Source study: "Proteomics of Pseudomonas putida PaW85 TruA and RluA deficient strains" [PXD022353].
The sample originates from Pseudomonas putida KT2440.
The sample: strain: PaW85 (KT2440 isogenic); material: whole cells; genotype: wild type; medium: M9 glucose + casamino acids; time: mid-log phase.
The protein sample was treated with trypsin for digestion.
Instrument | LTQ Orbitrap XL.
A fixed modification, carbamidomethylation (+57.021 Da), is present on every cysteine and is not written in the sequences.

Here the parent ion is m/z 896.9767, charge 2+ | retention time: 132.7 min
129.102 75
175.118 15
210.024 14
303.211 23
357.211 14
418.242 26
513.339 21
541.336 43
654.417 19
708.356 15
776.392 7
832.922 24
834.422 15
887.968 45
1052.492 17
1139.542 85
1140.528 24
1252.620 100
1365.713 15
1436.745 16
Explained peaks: 129.102 -> y1-H2O; 303.211 -> y2; 357.211 -> b3; 418.242 -> y3; 513.339 -> a5; 541.336 -> b5; 654.417 -> b6; 776.392 -> y14^2+; 832.922 -> y15^2+; 834.422 -> y7; 887.968 -> precursor-H2O^2+; 1052.492 -> y9; 1139.542 -> y10; 1252.620 -> y11; 1365.713 -> y12; 1436.745 -> y13
Putative IDs:
#1 KIDAILSSMSITDDRK | 0.99
Elemental formula: C75H133N21O27S | Calculated monoisotopic mass: 1791.9400 Da | Mass error: -0.7 ppm | Matched intensity: 89% | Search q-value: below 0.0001 | Precursor neutral mass: 1791.939 Da | Residues the ladder does not order: S8-M9, S10-D13, R15-K16